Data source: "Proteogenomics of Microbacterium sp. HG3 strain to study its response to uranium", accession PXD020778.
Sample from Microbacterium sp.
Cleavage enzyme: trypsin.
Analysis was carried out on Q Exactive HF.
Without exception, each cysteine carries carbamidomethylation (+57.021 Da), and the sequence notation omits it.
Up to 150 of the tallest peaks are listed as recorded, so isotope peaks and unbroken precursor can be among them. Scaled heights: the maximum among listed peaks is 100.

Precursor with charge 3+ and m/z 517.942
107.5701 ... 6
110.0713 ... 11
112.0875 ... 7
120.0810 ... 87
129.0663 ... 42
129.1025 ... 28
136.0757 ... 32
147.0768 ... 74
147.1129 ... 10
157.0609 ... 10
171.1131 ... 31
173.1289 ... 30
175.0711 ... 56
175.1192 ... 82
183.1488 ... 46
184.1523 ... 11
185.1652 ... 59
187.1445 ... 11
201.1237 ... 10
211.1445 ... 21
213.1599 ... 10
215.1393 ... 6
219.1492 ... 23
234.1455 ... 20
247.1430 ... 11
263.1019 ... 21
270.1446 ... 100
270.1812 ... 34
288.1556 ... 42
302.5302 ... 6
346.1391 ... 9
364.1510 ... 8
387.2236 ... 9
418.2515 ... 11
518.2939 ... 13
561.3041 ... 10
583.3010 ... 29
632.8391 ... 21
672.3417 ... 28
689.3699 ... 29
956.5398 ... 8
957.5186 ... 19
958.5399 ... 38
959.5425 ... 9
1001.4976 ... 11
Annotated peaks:
y_1: 175.1192
y_3: 418.2515
y_6: 689.3699
y_10^2+: 583.3010
y_11^2+: 632.8391
b_2: 175.0711
b_3: 288.1556
b_4: 387.2236
y_6-NH3: 672.3417
y_9-NH3: 1001.4976
b_2-H2O: 157.0609
b_3-H2O: 270.1446
a_2: 147.0768
SL-CO internal: 173.1289
LV-CO internal: 185.1652
TI-CO internal: 187.1445
SL internal: 201.1237
LV internal: 213.1599
TI internal: 215.1393
VF-CO internal: 219.1492
VF internal: 247.1430
FD internal: 263.1019
FDT-H2O internal: 346.1391
FDT internal: 364.1510
R-NH3 immonium: 112.0875
F immonium: 120.0810
Call: SSLVFDTIAAESRR, fairly confident
PTMs: none | Chemical formula: C66H110N20O23 | Monoisotopic mass: 1550.8053 Da | Intensity explained: 67% | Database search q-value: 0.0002 | Measured neutral mass: 1550.804 Da